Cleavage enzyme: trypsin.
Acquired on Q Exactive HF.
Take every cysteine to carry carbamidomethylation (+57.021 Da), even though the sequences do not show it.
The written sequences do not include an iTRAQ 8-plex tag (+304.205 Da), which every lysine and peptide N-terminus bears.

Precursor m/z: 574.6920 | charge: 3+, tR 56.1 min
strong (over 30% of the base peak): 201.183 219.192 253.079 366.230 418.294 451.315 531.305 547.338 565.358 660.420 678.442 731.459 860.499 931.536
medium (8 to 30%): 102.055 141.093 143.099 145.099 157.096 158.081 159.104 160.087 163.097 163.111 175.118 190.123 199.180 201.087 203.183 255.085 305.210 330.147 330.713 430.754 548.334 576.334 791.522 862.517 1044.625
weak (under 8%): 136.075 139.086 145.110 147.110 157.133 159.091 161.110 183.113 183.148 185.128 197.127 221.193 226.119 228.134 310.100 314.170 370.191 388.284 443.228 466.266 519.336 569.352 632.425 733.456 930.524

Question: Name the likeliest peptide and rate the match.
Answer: LELAEAILNK
Assignment confidence: 0.99
Close rivals: -

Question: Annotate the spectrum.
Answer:
ion	m/z
y1	451.315
y2	565.358
y3	678.442
y4	791.522
b1	418.294
b2	547.338
b3	660.420
b4	731.459
b5	860.499
b6	931.536
b7	1044.625
y2-NH3	548.334
a2	519.336
a3	632.425
internal LA-CO	157.133
internal LA	185.128
internal AE	201.087
internal LN	228.134
internal ELA	314.170
imm(E)	102.055
whole tag	305.210

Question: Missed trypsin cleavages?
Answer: None present.

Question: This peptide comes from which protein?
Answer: Rab10 (C7M84_015196, A0A3R7M456), residues 164 to 173.

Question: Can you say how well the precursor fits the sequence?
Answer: With a calculated m/z of 574.6922, the error comes to -0.4 ppm.

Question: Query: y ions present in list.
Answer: y1, y2, y3 and y4.